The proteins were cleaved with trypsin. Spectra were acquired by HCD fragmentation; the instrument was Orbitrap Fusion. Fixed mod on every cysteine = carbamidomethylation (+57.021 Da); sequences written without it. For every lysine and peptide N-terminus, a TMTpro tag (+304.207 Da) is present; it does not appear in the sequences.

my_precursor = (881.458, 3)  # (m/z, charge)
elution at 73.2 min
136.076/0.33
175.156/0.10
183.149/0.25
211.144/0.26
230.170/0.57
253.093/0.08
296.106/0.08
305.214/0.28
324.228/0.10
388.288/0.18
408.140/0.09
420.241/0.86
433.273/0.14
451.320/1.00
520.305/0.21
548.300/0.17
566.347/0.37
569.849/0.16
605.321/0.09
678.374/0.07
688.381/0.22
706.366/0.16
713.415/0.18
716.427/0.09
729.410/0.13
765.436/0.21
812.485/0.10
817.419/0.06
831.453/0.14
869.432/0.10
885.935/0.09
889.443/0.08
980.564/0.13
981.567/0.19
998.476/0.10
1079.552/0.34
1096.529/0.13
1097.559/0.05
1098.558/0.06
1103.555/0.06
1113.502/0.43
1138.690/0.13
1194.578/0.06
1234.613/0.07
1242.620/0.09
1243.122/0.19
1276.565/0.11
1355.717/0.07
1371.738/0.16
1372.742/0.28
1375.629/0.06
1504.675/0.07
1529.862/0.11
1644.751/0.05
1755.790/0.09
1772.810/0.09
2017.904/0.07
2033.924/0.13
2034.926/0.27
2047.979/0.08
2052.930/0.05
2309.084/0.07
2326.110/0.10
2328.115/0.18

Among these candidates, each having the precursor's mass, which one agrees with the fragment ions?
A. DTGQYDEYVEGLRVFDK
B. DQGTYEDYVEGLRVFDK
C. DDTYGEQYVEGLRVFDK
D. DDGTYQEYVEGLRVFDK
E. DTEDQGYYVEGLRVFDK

B fits best.

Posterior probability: 0.99
Labelled peaks: [(136.08, "immonium Y"), (305.21, "cleaved tag"), (408.14, "YED internal"), (420.24, "b1"), (451.32, "y1"), (520.31, "a2"), (548.30, "b2"), (566.35, "y2"), (569.85, "y7^2"), (605.32, "b3"), (678.37, "a4"), (706.37, "b4"), (713.42, "y3"), (765.44, "y10^2"), (812.49, "y4"), (869.43, "b5"), (998.48, "b6"), (1096.53, "b16^2"), (1103.56, "y16-NH3^2"), (1113.50, "b7"), (1138.69, "y7"), (1276.57, "b8"), (1375.63, "b9"), (1504.68, "b10"), (1529.86, "y10")]